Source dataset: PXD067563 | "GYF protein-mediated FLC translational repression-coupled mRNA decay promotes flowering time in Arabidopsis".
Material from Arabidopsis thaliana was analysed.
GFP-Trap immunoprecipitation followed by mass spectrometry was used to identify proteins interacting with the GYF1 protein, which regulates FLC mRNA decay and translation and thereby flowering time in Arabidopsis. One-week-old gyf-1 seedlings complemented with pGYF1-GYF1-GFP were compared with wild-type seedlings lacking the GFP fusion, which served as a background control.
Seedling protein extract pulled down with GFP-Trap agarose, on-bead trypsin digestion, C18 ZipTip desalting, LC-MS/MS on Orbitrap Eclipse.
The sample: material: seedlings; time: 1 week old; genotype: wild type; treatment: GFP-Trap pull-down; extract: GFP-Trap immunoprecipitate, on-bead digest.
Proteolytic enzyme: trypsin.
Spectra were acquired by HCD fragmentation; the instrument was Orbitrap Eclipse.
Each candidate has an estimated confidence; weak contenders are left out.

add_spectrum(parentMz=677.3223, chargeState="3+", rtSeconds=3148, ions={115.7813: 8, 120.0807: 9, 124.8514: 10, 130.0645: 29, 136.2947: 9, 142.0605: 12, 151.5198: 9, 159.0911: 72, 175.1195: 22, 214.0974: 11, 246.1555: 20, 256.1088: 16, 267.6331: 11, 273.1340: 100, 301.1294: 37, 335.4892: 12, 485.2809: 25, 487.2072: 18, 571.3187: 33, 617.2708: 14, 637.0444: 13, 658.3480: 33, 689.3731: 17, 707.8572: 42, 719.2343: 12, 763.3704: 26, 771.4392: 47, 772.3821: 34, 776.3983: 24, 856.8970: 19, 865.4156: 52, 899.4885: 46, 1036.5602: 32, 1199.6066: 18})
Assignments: 273.1340 = a2, 159.0911 = W immonium, 865.4156 = y15++, 771.4392 = y7, 899.4885 = y8, 707.8572 = y13++, 301.1294 = b2, 772.3821 = y14++, 658.3480 = y6, 571.3187 = y5, 1036.5602 = y9, 763.3704 = y14-H2O++, 175.1195 = y1, 246.1555 = y2, 856.8970 = y15-NH3++, 1199.6066 = y10, 487.2072 = b3
Sequences that fit: {"NWWEGSAYHQLSPVEAR": "almost certain"}
Theoretical neutral mass: 2028.9442 Da | Error: +0.4 ppm | Cleavages seen: 11 of 16 | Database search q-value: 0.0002 | Residues the ladder does not order: N1-W2, G5-A7, P13-E15